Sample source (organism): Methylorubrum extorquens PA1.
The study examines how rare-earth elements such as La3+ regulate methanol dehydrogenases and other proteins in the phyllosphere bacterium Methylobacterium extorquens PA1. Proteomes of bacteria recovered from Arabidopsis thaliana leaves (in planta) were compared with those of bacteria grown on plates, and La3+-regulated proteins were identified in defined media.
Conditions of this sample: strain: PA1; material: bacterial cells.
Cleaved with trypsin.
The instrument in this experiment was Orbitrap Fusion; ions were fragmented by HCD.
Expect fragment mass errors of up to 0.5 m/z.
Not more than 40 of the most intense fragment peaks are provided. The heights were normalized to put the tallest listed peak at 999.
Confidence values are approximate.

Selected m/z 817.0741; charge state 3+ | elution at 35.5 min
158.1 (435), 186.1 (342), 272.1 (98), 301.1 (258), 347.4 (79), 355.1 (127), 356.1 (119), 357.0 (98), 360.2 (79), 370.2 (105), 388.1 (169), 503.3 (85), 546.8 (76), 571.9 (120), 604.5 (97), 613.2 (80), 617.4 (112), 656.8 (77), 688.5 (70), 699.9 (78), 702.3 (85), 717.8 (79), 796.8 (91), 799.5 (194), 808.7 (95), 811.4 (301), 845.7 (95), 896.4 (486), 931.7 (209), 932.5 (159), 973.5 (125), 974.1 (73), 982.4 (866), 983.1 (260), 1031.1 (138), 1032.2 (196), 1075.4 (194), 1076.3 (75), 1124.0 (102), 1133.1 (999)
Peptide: [+57.0215]-GADSVTATVEDDKGKTQQLTAEK (prob. 35%)
Precursor neutral mass: 2448.200 Da
Peak assignments:
347.4: y3
845.7: y15++
896.4: y16++
931.7: y17++
982.4: y18++
688.5: y19+++
1075.4: y20++
186.1: b2
301.1: b3
388.1: b4
702.3: b14++
799.5: y7-H2O
370.2: b4-H2O
158.1: a2
360.2: a4
973.5: y18-NH3++ or y18-H2O++
811.4: prec-H2O+++